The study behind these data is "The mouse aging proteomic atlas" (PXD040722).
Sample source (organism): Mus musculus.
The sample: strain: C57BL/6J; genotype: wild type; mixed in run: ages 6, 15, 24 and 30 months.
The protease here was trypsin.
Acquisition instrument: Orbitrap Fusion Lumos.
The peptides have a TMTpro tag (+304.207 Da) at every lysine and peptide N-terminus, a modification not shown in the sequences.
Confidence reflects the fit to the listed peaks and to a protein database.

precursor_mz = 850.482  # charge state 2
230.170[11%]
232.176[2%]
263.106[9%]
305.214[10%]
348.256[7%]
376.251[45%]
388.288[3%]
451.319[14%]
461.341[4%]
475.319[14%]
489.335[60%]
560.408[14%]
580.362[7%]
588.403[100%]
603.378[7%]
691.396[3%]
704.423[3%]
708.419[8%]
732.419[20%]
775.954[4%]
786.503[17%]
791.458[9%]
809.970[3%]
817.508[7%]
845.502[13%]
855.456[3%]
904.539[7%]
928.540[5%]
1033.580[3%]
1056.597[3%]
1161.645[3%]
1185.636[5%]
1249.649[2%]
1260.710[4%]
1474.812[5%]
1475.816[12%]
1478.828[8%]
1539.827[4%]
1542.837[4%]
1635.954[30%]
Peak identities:
mz,ion
451.319,y1
580.362,y2
708.419,y3
855.456,y4
376.251,b1
475.319,b2
603.378,b3
732.419,b4
845.502,b5
1249.649,b8
691.396,y3-NH3
791.458,y4-CH4SO
904.539,y5-CH4SO
1033.580,y6-CH4SO
1161.645,y7-CH4SO
1260.710,y8-CH4SO
928.540,b6-CH4SO
1056.597,b7-CH4SO
1185.636,b8-CH4SO
348.256,a1
704.423,a4
817.508,a5
305.214,cleaved tag
Assignment: AVQEIM(ox)QEK
Reliability: almost certain
Molecular formula: C61[13C]14H128N14[15N]4O23S; Intensity explained: 41%; Measured neutral mass: 1698.949 Da